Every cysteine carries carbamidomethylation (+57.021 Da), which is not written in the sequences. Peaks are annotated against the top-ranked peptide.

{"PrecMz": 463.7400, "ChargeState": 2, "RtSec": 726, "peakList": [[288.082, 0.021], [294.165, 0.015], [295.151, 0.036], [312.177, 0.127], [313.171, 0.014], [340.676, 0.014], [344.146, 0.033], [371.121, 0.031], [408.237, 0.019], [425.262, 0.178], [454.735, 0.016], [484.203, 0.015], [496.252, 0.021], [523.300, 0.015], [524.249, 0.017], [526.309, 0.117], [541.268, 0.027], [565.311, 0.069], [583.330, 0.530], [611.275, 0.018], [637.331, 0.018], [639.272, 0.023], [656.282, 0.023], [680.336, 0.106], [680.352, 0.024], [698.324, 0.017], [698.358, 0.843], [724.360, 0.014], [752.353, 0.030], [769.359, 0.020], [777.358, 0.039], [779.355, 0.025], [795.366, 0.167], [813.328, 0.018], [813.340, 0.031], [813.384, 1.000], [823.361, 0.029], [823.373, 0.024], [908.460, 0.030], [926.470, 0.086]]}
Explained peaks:
- 312.177: y2
- 425.262: y3
- 526.309: y4
- 583.330: y5
- 698.358: y6
- 813.384: y7
- 344.146: b3
- 752.353: b7
- 294.165: y2-H2O
- 295.151: y2-NH3
- 408.237: y3-NH3
- 680.352: y6-H2O
- 340.676: y6-H2O(2+)
- 795.366: y7-H2O
- 484.203: b5-H2O
- 724.360: a7
- 454.735: p-H2O(2+)
- 926.470: p
- 288.082: int(DDG)
Proposed peptide: LDDGTLHR (99%)
Modifications: none
Elemental formula: C38H63N13O14
Monoisotopic mass: 925.4617 Da
Matched intensity: 84%
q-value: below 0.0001
Protein match: Succinate dehydrogenase flavoprotein subunit (CCNA_03642, A0A0H3CCQ9)
Residues whose order the peaks leave open: none

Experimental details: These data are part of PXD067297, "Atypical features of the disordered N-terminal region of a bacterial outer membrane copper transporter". This one is from Caulobacter vibrioides NA1000. Protease for the digest: trypsin. Data were collected on timsTOF Pro.